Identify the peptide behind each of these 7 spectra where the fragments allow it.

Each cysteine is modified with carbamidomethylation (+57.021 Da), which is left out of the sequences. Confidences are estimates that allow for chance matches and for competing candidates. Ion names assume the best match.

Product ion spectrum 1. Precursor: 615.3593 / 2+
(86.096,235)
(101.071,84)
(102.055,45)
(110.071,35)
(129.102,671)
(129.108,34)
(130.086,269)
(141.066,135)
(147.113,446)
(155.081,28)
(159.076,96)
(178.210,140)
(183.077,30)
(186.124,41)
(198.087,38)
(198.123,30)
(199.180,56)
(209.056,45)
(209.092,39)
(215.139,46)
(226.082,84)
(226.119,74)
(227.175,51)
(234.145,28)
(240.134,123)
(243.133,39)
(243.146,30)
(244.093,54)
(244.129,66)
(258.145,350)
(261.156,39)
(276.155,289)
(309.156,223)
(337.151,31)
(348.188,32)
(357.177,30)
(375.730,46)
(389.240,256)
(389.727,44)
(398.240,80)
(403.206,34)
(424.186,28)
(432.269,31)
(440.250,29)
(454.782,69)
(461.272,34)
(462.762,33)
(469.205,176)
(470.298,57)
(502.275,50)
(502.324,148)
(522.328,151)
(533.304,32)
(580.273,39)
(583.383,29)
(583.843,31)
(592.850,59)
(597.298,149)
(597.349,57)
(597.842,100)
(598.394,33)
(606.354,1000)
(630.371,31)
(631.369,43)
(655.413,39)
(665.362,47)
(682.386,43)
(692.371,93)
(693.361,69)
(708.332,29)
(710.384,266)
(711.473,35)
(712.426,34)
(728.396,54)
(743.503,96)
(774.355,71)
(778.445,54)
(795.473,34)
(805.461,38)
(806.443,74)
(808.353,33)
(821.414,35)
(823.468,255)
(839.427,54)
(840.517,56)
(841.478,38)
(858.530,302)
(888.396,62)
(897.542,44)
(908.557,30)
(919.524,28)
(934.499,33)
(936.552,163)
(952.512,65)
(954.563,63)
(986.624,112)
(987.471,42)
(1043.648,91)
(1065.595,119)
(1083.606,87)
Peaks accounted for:
147.113: y1 +K
276.155: y2 +E
389.240: y3 +L
502.324: y4 +L
244.129: b2 +KN[Deamidated]
728.396: b7
841.478: b8 +L
954.563: b9 +L
1083.606: b10 +E
129.102: y1-H2O
130.086: y1-NH3
258.145: y2-H2O
226.119: b2-H2O
710.384: b7-H2O
823.468: b8-H2O
936.552: b9-H2O
1065.595: b10-H2O
533.304: b10-H2O++
606.354: precursor-H2O++
199.180: internal LL-CO
215.139: internal LE-CO
227.175: internal LL
243.133: internal LE
398.240: internal GINL
86.096: immonium L/I
102.055: immonium E
Hits:
  KN[Deamidated]GINLSLLEK, almost certain, 98%
Chemical formula: C54H96N14O18 | Monoisotopic mass: 1228.7027 Da | Mass error: +1.1 ppm | Residues whose order the peaks leave open: K1-N2, G3-S7

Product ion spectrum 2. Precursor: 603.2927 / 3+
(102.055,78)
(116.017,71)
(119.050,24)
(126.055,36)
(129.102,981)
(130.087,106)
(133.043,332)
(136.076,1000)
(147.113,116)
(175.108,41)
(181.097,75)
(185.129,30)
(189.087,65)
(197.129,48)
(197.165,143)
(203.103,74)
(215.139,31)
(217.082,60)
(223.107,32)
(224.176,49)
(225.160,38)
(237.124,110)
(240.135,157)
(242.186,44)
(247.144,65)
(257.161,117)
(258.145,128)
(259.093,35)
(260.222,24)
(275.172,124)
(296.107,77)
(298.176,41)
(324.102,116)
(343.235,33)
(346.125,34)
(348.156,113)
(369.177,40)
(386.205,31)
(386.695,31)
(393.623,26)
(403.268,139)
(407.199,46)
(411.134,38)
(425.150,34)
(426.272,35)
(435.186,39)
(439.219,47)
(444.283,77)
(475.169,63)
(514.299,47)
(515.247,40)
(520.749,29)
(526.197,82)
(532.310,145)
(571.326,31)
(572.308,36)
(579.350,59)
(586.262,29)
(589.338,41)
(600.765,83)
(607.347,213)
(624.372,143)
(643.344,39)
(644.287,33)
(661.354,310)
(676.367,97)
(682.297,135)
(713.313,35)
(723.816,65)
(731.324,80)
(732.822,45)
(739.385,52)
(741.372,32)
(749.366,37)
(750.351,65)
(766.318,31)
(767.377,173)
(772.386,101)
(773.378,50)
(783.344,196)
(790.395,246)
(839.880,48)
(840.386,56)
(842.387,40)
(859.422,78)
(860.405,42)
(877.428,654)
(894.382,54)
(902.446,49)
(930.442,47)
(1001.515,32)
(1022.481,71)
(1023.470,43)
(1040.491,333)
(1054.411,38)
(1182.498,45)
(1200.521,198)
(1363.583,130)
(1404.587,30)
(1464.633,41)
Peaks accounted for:
147.113: y1 +K
275.172: y2 +Q
403.268: y3 +K
532.310: y4 +E
661.354: y5 +E
790.395: y6 +E
877.428: y7 +S
439.219: y7++
1040.491: y8 +Y
520.749: y8++
1200.521: y9 +C
600.765: y9++
1363.583: y10 +Y
682.297: y10++
1464.633: y11 +T
732.822: y11++
783.344: y12++ +T
839.880: y13++ +I
242.186: b2 +KI
343.235: b3 +T
444.283: b4 +T
607.347: b5 +Y
767.377: b6 +C
930.442: b7 +Y
129.102: y1-H2O
130.087: y1-NH3
257.161: y2-H2O
258.145: y2-NH3
514.299: y4-H2O
643.344: y5-H2O
772.386: y6-H2O
386.695: y6-H2O++
859.422: y7-H2O
860.405: y7-NH3
1022.481: y8-H2O
1023.470: y8-NH3
723.816: y11-H2O++
224.176: b2-H2O
225.160: b2-NH3
426.272: b4-H2O
589.338: b5-H2O
749.366: b6-H2O
750.351: b6-NH3
579.350: a5
739.385: a6
902.446: a7
175.108: internal TT-CO
189.087: internal SE-CO
197.129: internal IT-H2O
203.103: internal TT
215.139: internal IT
217.082: internal SE
259.093: internal EE
296.107: internal YC-CO
324.102: internal YC
346.125: internal SEE
386.205: internal EKQ
411.134: internal CYS
425.150: internal TYC
475.169: internal SEEE
515.247: internal EEKQ
526.197: internal TTYC
102.055: immonium E
133.043: immonium C(cam)
136.076: immonium Y
773.378: y6-H2O 13C
840.386: y13++ 13C
Hits:
  KITTYCYSEEEKQK via the M+1 peak, almost certain, 99%
Chemical formula: C78H123N19O28S | Monoisotopic mass: 1805.8506 Da | Residues whose order the peaks leave open: none

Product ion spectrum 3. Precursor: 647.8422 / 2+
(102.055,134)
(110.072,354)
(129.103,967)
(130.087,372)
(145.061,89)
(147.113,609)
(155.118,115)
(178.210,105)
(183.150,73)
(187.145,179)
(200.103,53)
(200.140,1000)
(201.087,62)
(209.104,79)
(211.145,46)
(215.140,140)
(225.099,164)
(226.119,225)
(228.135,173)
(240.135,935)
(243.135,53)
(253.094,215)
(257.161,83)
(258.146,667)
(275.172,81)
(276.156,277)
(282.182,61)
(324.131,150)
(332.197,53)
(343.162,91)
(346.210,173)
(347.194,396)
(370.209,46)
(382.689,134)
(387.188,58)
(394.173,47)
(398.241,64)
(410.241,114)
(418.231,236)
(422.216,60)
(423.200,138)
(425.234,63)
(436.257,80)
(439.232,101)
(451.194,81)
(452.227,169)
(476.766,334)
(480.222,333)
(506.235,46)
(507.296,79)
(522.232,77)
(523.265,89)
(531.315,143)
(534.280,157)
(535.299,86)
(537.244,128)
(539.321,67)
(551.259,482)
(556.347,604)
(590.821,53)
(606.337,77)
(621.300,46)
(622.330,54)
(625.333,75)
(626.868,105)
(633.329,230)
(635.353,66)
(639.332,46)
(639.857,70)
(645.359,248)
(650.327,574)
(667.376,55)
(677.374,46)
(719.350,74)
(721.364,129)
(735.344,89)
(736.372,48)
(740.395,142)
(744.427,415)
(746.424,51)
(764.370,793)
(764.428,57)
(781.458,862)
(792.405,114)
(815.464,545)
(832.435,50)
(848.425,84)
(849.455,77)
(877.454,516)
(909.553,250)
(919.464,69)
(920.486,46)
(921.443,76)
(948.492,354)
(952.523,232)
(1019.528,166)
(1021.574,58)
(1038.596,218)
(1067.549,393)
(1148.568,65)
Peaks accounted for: none
Hits: unknown

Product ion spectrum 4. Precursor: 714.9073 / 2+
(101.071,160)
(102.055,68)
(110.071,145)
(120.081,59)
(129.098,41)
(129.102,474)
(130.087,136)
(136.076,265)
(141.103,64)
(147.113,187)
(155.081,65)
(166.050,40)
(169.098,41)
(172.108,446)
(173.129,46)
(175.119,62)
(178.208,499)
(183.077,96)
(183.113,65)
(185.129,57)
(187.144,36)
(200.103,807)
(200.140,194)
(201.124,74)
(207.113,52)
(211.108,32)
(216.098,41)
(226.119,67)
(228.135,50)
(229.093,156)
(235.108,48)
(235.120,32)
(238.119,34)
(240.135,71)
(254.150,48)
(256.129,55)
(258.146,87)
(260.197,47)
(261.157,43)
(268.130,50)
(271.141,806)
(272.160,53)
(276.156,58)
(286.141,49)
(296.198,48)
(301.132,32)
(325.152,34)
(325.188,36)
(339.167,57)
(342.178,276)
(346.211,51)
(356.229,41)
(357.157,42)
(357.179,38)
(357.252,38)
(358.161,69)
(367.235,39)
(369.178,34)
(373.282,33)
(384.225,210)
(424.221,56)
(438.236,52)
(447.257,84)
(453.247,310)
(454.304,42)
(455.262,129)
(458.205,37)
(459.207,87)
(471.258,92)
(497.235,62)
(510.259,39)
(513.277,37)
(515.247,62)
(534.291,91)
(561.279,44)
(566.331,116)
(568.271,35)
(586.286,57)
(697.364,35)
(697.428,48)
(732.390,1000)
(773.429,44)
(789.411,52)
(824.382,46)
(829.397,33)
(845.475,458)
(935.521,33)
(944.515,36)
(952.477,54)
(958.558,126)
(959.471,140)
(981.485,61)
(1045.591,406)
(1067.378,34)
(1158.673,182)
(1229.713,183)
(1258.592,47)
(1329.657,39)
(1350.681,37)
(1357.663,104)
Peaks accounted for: none
Hits: none found

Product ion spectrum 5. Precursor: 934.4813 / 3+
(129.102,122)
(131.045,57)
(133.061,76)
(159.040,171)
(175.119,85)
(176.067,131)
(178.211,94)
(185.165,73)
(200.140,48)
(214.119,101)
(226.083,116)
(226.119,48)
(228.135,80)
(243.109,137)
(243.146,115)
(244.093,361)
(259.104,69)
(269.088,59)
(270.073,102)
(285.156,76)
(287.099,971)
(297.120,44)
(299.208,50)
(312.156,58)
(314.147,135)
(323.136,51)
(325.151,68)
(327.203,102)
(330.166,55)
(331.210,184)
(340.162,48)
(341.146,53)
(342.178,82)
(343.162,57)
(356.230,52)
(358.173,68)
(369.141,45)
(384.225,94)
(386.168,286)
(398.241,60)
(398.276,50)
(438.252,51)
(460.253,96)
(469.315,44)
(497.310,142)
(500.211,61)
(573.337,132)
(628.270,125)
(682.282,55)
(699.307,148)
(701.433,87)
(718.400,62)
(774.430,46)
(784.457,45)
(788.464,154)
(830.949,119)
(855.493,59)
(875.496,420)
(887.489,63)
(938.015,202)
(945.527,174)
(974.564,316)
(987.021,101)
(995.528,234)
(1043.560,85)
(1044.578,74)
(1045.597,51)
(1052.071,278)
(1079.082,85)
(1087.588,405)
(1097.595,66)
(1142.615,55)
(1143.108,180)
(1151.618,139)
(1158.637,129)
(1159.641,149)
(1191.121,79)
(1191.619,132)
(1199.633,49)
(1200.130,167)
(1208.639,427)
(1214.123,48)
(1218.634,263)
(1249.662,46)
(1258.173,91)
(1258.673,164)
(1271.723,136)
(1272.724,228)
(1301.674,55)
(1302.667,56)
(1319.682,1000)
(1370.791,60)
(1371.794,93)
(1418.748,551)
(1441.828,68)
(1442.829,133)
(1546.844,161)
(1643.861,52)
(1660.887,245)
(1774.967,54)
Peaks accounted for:
175.119: y1 +R
331.210: y3 +GV
460.253: y4 +E
573.337: y5 +L
701.433: y6 +K
788.464: y7 +S
875.496: y8 +S
438.252: y8++
974.564: y9 +V
1218.634: y11 +ED
1319.682: y12 +T
1418.748: y13 +V
1546.844: y14 +K
1660.887: y15 +N
830.949: y15++
887.489: y16++ +I
938.015: y17++ +T
995.528: y18++ +D
1052.071: y19++ +L
1087.588: y20++ +A
1151.618: y21++ +Q
1208.639: y22++ +N
1258.173: y23++ +V
1301.674: y12-H2O
1302.667: y12-NH3
1643.861: y15-NH3
987.021: y18-NH3++
1043.560: y19-NH3++
1079.082: y20-NH3++
1142.615: y21-H2O++
1143.108: y21-NH3++
1199.633: y22-H2O++
1200.130: y22-NH3++
1249.662: y23-NH3++
200.140: internal IN-CO
214.119: internal VN
228.135: internal IN
243.109: internal NQ
243.146: internal NK
312.156: internal LDT-H2O
314.147: internal NQA
330.166: internal LDT
342.178: internal VNQ
343.162: internal Q[Deamidated]VN
356.230: internal INK
1258.673: y23++ 13C
Hits:
  [Acetyl]-DQ[Deamidated]VNQALDTINKVTEDVSSKLEGVR, highly likely, 90%
Chemical formula: C117H197N33O46 | Monoisotopic mass: 2800.4090 Da | Mass error: +4.6 ppm | Residues whose order the peaks leave open: D1-Q2, E15-D16, G23-V24

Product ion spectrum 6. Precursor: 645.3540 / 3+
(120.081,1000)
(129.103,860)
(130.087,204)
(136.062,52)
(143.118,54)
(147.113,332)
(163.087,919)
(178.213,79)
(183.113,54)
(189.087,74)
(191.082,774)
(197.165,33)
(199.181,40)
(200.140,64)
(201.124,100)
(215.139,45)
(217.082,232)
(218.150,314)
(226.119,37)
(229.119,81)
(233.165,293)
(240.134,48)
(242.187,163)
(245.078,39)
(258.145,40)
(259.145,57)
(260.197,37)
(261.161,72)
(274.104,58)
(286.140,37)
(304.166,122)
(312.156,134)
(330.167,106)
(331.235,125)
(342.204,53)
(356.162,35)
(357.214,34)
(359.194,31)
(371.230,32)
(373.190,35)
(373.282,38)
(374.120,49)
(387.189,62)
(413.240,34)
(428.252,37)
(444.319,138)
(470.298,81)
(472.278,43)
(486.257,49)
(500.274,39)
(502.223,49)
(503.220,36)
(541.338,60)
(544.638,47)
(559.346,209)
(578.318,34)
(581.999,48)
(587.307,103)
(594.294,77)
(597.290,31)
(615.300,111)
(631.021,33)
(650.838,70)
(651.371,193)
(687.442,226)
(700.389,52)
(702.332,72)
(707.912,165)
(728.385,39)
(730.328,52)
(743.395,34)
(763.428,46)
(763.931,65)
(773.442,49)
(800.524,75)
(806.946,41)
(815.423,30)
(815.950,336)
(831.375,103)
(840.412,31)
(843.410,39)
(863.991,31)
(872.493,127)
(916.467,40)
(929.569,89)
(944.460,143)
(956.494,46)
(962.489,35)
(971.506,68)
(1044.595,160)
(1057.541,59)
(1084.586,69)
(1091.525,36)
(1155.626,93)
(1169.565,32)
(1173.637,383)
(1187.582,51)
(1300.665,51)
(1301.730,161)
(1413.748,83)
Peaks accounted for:
147.113: y1 +K
218.150: y2 +A
331.235: y3 +L
444.319: y4 +L
559.346: y5 +D
687.442: y6 +K
800.524: y7 +I
929.569: y8 +E
1044.595: y9 +D
1173.637: y10 +E
1301.730: y11 +K
651.371: y11++
707.912: y12++ +L
815.950: y14++ +SE
872.493: y15++ +L
581.999: y15+++
129.103: y1-H2O
130.087: y1-NH3
200.140: y2-H2O
201.124: y2-NH3
541.338: y5-H2O
1155.626: y10-H2O
578.318: y10-H2O++
763.428: y13-H2O++
806.946: y14-H2O++
743.395: b6-NH3
615.300: b10-NH3++
189.087: internal SE-CO
217.082: internal SE
229.119: internal DL
240.134: internal KE-H2O
242.187: internal LK
245.078: internal ED
258.145: internal KE
312.156: internal LSE-H2O
330.167: internal LSE
342.204: internal DLL
357.214: internal IKD
371.230: internal ELK
374.120: internal EDE
413.240: internal DLLA
470.298: internal IKDL
486.257: internal LKED
500.274: internal ELKE
120.081: immonium F
763.931: y13-H2O++ 13C
Hits:
  [Acetyl]-FLSELKEDEIKDLLAK via the M+1 peak, almost certain, 99%
Chemical formula: C88H145N19O29 | Monoisotopic mass: 1932.0456 Da | Residues whose order the peaks leave open: S3-E4

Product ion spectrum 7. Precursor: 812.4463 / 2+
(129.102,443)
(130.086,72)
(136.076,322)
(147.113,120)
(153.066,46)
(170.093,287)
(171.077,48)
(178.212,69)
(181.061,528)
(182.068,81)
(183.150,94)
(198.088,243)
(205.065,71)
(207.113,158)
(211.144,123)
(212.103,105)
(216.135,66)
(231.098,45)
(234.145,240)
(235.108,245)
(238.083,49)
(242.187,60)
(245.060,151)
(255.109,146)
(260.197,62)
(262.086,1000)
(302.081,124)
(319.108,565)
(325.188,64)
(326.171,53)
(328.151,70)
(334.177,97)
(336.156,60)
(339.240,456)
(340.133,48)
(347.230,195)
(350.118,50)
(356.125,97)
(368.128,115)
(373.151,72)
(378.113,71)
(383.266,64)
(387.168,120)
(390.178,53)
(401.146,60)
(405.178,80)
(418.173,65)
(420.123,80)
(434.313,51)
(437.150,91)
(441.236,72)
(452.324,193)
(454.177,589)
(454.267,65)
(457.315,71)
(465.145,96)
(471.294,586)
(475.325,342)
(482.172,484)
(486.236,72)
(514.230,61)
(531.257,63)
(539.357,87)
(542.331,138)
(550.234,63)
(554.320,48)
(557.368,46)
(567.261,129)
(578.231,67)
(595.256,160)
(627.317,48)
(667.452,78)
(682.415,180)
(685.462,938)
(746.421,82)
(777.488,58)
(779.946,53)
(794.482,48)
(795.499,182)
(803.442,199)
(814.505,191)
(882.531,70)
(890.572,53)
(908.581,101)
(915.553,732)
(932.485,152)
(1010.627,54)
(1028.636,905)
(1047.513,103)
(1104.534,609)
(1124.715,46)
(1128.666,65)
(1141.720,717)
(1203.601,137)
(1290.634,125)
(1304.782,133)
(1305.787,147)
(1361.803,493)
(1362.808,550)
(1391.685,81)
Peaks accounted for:
147.113: y1 +K
234.145: y2 +S
347.230: y3 +L
475.325: y4 +K
685.462: y6 +PI
814.505: y7 +E
915.553: y8 +T
1028.636: y9 +I
1141.720: y10 +I
1304.782: y11 +Y
1361.803: y12 +G
262.086: b2 +NM[Oxidation]
319.108: b3 +G
482.172: b4 +Y
595.256: b5 +I
129.102: y1-H2O
130.086: y1-NH3
216.135: y2-H2O
457.315: y4-H2O
667.452: y6-H2O
1010.627: y9-H2O
198.088: b2-CH4SO
245.060: b2-NH3
255.109: b3-CH4SO
302.081: b3-NH3
418.173: b4-CH4SO
465.145: b4-NH3
531.257: b5-CH4SO
578.231: b5-NH3
454.177: a4
567.261: a5
779.946: precursor-CH4SO++
183.150: internal PI-CO
205.065: internal M[Oxidation]G
211.144: internal PI
231.098: internal TE
242.187: internal IK
328.151: internal TEP
334.177: internal GYI
339.240: internal PIK
368.128: internal M[Oxidation]GY
441.236: internal ITEP
452.324: internal PIKL
539.357: internal PIKLS
136.076: immonium Y
1305.787: y11 13C
1362.808: y12 13C
Hits:
  NM[Oxidation]GYIITEPIKLSK via the M+1 peak, almost certain, 99%
Chemical formula: C73H123N17O22S | Monoisotopic mass: 1621.8749 Da | Residues whose order the peaks leave open: N1-M2, P9-I10

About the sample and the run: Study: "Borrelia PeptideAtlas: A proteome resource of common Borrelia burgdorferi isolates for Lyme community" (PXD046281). In terms of species, the sample is from Borreliella burgdorferi. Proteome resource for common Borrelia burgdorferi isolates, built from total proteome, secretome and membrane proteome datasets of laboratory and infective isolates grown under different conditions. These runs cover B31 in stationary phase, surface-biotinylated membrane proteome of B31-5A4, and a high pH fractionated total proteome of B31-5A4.